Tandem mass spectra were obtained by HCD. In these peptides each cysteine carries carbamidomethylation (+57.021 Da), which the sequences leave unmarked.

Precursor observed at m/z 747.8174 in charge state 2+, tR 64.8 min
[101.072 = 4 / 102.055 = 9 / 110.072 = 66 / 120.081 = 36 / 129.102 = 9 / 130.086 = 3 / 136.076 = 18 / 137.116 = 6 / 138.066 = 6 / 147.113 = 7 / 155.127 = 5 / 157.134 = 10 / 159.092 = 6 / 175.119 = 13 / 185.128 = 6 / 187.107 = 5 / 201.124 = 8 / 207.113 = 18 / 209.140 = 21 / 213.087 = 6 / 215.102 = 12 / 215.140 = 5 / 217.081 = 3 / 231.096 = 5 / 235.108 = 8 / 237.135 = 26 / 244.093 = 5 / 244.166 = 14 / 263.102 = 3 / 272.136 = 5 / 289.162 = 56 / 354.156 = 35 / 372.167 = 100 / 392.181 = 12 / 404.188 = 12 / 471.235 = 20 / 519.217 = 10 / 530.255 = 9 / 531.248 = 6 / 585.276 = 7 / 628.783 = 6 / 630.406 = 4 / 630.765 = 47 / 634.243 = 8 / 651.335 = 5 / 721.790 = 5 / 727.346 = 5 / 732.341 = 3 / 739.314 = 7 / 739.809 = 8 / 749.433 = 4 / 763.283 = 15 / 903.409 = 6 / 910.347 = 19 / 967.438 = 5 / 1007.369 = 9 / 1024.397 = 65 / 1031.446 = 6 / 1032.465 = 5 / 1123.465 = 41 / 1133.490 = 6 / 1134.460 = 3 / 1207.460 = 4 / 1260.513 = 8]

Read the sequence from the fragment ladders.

The precursor m/z of 747.8174 at charge 2+ translates to a neutral mass of 1493.620 Da.

y series, read from the C-terminus, starting from water plus a proton (19.018):
y1 175.119: +156.101 = R
y2 289.162: +114.043 = N
y3 404.188: +115.026 = D
y4 519.217: +115.029 = perhaps D
y5 634.243: +115.026 = D
y6 763.283: +129.040 = E
y7 910.347: +147.064 = F
y8 1024.397: +114.050 = N
y9 1123.465: +99.068 = V
y10 1260.513: +137.048 = H
Delta (MH+ - last y): 234.11 = a gap that may be A + Y, or F + S, or H + P (this step gives no order)

From the N-terminus, the b series, with one proton (1.007) as its origin:
b2 235.108: +234.101 = a gap that may be A + Y, or F + S, or H + P (this step gives no order)
b3 372.167: +137.059 = H
b4 471.235: +99.068 = V
b5 585.276: +114.041 = N
b6 732.341: +147.065 = F

Combined: [234.101]HVNFED[115.029]DNR. These steps give only the mass of each gap.

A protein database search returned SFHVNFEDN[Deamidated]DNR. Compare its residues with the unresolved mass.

The gap of 234.101 is SF, calculated 234.100.
The gap of 115.029 is N[Deamidated], calculated 115.027.
Calculated mass 1493.617 Da; observed 1493.620 Da.

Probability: 99%
Annotated peaks: 175.119 y1 +R, 289.162 y2 +N, 404.188 y3 +D, 519.217 y4 +N[Deamidated], 634.243 y5 +D, 763.283 y6 +E, 910.347 y7 +F, 1024.397 y8 +N, 1123.465 y9 +V, 1260.513 y10 +H, 630.765 y10(2+), 235.108 b2 +SF, 372.167 b3 +H, 471.235 b4 +V, 585.276 b5 +N, 732.341 b6 +F, 272.136 y2-17, 1007.369 y8-17, 354.156 b3-18, 207.113 a2, 209.140 int. HV-28, 237.135 int. HV, 102.055 immonium E, 110.072 immonium H, 120.081 immonium F